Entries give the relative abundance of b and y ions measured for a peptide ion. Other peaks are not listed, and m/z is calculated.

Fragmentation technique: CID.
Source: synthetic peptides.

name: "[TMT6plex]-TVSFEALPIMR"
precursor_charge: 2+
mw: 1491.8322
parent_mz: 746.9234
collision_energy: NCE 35
mz: [306.159,331.218,430.286,516.296,517.318,629.380,664.387,700.417,793.429,829.460,864.466,976.528,977.551,1063.560,1074.603,1162.629,1187.687,1318.728]
intensity: [4.0,24.0,32.0,41.0,28.0,12.0,11.0,66.0,60.0,25.0,72.0,33.0,100.0,66.0,4.0,32.0,10.0,6.0]
ion: ["y2","b1","b2","y4","b3","y5","b4","y6","b5","y7","b6","y8","b7","y9","b8","y10","b9","b10"]

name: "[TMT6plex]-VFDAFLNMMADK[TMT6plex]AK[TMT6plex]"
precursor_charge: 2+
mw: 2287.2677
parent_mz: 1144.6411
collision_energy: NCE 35
mz: [329.239,376.276,447.313,476.307,591.334,626.862,662.371,683.883,740.425,804.571,809.440,813.959,849.478,906.991,919.598,921.488,922.524,957.007,980.525,990.635,1036.567,1121.675,1167.607,1252.716,1298.647,1366.759,1369.685,1479.843,1484.712,1626.911,1697.948,1812.975,1841.969,1913.007,1960.044]
intensity: [3.0,14.0,8.0,7.0,69.0,1.0,21.0,3.0,4.0,100.0,34.0,3.0,43.0,3.0,16.0,14.0,24.0,12.0,19.0,23.0,29.0,30.0,17.0,22.0,13.0,32.0,9.0,19.0,59.0,14.0,39.0,6.0,5.0,7.0,9.0]
ion: ["b1","y1","y2","b2","b3","y7 2+","b4","y8 2+","y9 2+","y3","b5","y10 2+","y11 2+","y12 2+","y4","b12 2+","b6","b13 2+","y13 2+","y5","b7","y6","b8","y7","b9","y8","b10","y9","b11","y10","y11","y12","b12","b13","y13"]

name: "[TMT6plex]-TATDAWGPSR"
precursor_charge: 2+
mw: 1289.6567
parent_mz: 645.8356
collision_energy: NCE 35
mz: [331.218,359.204,402.255,416.225,503.303,602.305,618.330,673.342,689.367,788.369,875.446,889.416,932.468,960.453,1116.552]
intensity: [7.0,3.0,4.0,5.0,3.0,8.0,100.0,96.0,12.0,4.0,14.0,11.0,13.0,10.0,4.0]
ion: ["b1","y3","b2","y4","b3","y5","b4","y6","b5","y7","b6","y8","b7","y9","b9"]

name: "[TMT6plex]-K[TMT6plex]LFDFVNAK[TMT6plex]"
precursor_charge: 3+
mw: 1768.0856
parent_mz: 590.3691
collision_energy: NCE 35
mz: [294.218,350.760,376.276,424.294,447.313,481.807,535.298,555.342,561.356,604.876,660.424,661.897,697.416,807.493,922.520,962.608,1069.588,1109.676,1182.672]
intensity: [3.0,5.0,19.0,10.0,10.0,100.0,1.0,27.0,33.0,22.0,10.0,14.0,8.0,75.0,4.0,2.0,1.0,2.0,1.0]
ion: ["b1 2+","b2 2+","y1","b3 2+","y2","b4 2+","y7 2+","b5 2+","y3","b6 2+","y4","b7 2+","b8 2+","y5","y6","b4","y7","b5","y8"]

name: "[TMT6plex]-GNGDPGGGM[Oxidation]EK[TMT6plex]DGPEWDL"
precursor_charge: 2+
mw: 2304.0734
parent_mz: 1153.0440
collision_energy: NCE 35
mz: [401.235,458.256,573.283,716.325,727.357,737.872,784.379,795.385,823.896,841.400,866.906,936.944,988.436,1029.983,1087.497,1117.478,1188.610,1317.652,1474.736,1578.731,1589.763,1732.805]
intensity: [2.0,2.0,100.0,9.0,2.0,1.0,2.0,21.0,1.0,1.0,1.0,8.0,1.0,5.0,34.0,2.0,5.0,1.0,1.0,1.0,13.0,37.0]
ion: ["b2","b3","b4","y6","b6","b11 2+","b7","b12 2+","b13 2+","b8","y14 2+","b15 2+","b9","b16 2+","b17 2+","b10","y8","y9","b11","y12","b12","y14"]

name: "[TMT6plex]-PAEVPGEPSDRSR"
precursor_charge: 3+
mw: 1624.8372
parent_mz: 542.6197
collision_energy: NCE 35
mz: [175.119,209.630,262.151,359.186,398.260,418.252,423.707,452.218,500.744,527.303,533.279,550.278,620.311,626.371,650.318,682.854,717.364,726.370,780.445,909.488,1208.600]
intensity: [2.0,22.0,6.0,100.0,3.0,6.0,1.0,2.0,21.0,50.0,6.0,21.0,2.0,35.0,3.0,5.0,10.0,8.0,3.0,26.0,10.0]
ion: ["y1","y3 2+","y2","y6 2+","b2","y3","y7 2+","y8 2+","y9 2+","b3","y4","y10 2+","y5","b4","y12 2+","b11 2+","y6","b12 2+","b6","b7","b10"]

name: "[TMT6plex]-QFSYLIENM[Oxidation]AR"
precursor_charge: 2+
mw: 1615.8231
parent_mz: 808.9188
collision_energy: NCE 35
mz: [246.156,358.229,393.191,505.297,507.234,513.258,556.774,592.329,630.308,636.277,749.361,755.393,862.445,868.477,981.561,1025.508,1110.603,1112.541,1224.646,1259.609,1371.682,1442.719]
intensity: [2.0,58.0,3.0,37.0,43.0,1.0,2.0,32.0,3.0,24.0,25.0,50.0,18.0,57.0,68.0,21.0,100.0,41.0,14.0,51.0,6.0,14.0]
ion: ["y2","b1","y3","b2","y4","y8 2+","y9 2+","b3","y10 2+","y5","y6","b4","y7","b5","b6","y8","b7","y9","b8","y10","b9","b10"]

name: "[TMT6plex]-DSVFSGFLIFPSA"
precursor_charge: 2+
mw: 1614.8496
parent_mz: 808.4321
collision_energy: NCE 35
mz: [274.140,421.208,432.229,531.298,534.292,647.376,678.366,765.398,822.419,851.466,938.498,969.488,1082.572,1085.567,1195.656,1342.724]
intensity: [38.0,71.0,1.0,3.0,5.0,11.0,13.0,8.0,2.0,2.0,2.0,12.0,13.0,2.0,100.0,68.0]
ion: ["y3","y4","b2","b3","y5","y6","b4","b5","b6","y8","y9","b7","b8","y10","b9","b10"]

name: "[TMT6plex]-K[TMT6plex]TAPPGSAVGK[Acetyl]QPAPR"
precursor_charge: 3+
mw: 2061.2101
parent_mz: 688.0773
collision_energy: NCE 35
mz: [272.172,294.218,343.209,344.742,380.260,428.786,440.262,447.761,505.824,549.340,568.320,584.858,587.428,603.833,634.392,652.359,662.903,738.426,747.956,759.513,795.447,811.985,894.516,896.030,944.556,953.618,965.553,1010.640,1052.585,1097.672,1109.606,1168.709,1206.659,1267.777,1303.712,1374.749]
intensity: [2.0,4.0,1.0,15.0,39.0,11.0,15.0,1.0,5.0,17.0,5.0,35.0,7.0,5.0,15.0,100.0,5.0,5.0,10.0,39.0,32.0,19.0,12.0,8.0,2.0,19.0,6.0,1.0,3.0,1.0,5.0,2.0,13.0,2.0,17.0,1.0]
ion: ["y2","b1 2+","y3","b2 2+","b3 2+","b4 2+","y4","y8 2+","b6 2+","b7 2+","y5","b8 2+","b1","y12 2+","b9 2+","y13 2+","b10 2+","y6","b11 2+","b3","y7","b12 2+","y8","b14 2+","b15 2+","b5","y9","b6","y10","b7","y11","b8","y12","b9","y13","y14"]

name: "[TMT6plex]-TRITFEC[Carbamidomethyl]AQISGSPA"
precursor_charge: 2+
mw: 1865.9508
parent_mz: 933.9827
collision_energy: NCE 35
mz: [487.319,569.300,600.403,604.818,659.336,668.848,701.451,725.390,768.906,797.416,840.932,848.519,889.459,890.404,977.562,1137.592,1208.630,1336.688,1449.772,1536.748,1593.826,1680.858]
intensity: [1.0,1.0,1.0,3.0,2.0,32.0,2.0,30.0,26.0,25.0,100.0,4.0,5.0,1.0,9.0,1.0,7.0,11.0,10.0,3.0,3.0,11.0]
ion: ["b2","b7 2+","b3","b8 2+","y7","b9 2+","b4","b10 2+","b11 2+","b12 2+","b13 2+","b5","b14 2+","y9","b6","b7","b8","b9","b10","y14","b12","b13"]

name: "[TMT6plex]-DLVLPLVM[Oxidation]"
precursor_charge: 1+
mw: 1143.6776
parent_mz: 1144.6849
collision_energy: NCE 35
mz: [345.197,458.281,475.258,557.350,588.343,670.434,767.486,800.495,880.570,979.639]
intensity: [10.0,10.0,13.0,22.0,5.0,76.0,3.0,6.0,26.0,100.0]
ion: ["b1","b2","y4","b3","y5","b4","b5","y7","b6","b7"]